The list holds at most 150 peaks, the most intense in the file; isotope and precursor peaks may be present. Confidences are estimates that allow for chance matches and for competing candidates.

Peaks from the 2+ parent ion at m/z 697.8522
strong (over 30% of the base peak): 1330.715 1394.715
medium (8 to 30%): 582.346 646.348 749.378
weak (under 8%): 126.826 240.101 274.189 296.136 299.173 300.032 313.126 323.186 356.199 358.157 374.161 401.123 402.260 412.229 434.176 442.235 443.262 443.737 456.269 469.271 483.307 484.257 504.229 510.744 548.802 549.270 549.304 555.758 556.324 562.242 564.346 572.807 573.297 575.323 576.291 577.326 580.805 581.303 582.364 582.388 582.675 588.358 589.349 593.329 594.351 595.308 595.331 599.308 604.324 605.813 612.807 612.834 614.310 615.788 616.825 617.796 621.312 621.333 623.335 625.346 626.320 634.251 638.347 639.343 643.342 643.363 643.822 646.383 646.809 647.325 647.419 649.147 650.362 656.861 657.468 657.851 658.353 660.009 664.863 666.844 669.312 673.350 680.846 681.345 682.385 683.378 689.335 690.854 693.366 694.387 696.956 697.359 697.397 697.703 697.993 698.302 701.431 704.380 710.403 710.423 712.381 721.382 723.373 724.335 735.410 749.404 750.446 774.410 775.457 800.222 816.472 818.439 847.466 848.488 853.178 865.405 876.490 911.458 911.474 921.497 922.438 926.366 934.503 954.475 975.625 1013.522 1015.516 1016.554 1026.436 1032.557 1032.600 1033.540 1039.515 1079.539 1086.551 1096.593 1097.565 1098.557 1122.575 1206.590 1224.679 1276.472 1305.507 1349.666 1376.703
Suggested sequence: [+57.0215]-LQGQHQPM[+15.9949]QVR
Reliability: 40%
Precursor neutral mass: 1393.690 Da
Peaks accounted for:
ion	m/z
y5	646.348
b6	749.378
y7	911.458
y6	774.410
a6	721.382
y6-CH4SO	710.403
b5	621.312
parent-NH3++	689.335
y10++	612.807
b2	299.173
b4	484.257
y2	274.189
y8	1039.515
b3	356.199
y10-CH4SO++	580.805

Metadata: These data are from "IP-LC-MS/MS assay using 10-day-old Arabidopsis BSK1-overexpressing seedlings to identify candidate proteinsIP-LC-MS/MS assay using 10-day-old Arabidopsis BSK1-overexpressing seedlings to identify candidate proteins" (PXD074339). The material is from Arabidopsis thaliana. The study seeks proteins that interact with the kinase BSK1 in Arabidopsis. Seedling proteins extracted in sucrose/Tris buffer, anti-GFP magnetic bead immunoprecipitation, DTT reduction, iodoacetamide alkylation, trypsin digestion; Easy-nLC 1200 coupled to timsTOF Pro LC-MS/MS. Sample details: material: seedlings; time: 10 days; extract: anti-GFP immunoprecipitation. Protease used: trypsin. Fragmentation: CID; instrument: timsTOF Pro.